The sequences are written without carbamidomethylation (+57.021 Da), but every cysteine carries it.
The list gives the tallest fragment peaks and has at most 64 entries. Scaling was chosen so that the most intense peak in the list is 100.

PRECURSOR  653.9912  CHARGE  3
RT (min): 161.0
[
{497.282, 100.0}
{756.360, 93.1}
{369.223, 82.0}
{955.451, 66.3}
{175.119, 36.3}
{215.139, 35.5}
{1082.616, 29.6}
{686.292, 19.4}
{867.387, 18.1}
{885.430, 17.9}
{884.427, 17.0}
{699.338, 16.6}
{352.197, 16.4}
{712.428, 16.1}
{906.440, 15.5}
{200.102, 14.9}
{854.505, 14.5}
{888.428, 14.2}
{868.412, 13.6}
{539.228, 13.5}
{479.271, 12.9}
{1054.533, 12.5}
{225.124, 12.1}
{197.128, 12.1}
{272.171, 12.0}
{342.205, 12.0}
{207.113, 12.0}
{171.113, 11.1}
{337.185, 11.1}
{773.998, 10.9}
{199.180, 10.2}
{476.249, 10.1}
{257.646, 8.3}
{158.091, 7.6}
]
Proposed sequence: ELGMGSFLAVAQGSDQPPR
Probability: 99%
Mods: none
Elemental formula: C84H134N24O28S
Monoisotopic mass: 1958.9520 Da
Precursor error: -0.1 ppm
Intensity explained: 76%
Cleavages seen: 9 of 18
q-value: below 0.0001
From protein: Cytosol aminopeptidase (pepA, O68822)
Organism: Pseudomonas aeruginosa
Neutral mass: 1958.952 Da
Ion assignments: 175.119 y1 | 272.171 y2 | 369.223 y3 | 497.282 y4 | 699.338 y6 | 756.360 y7 | 884.427 y8 | 955.451 y9 | 1054.533 y10 | 906.440 b9 | 158.091 y1-NH3 | 352.197 y3-NH3 | 479.271 y4-H2O | 867.387 y8-NH3 | 225.124 b2-H2O | 888.428 b9-H2O | 215.139 a2 | 171.113 int. LG | 200.102 int. AQ | 885.430 y8 isotope

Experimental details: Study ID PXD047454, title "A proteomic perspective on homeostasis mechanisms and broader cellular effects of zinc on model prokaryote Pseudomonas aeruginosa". The specimen is from Pseudomonas aeruginosa PAO1. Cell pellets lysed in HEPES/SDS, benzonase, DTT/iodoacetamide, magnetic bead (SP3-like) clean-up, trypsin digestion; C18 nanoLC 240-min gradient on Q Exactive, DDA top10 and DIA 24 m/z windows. The sample: material: cells; medium: M9 minimal medium; time: 16 h (mid-log phase). Proteolysis: trypsin. The data come from Q Exactive.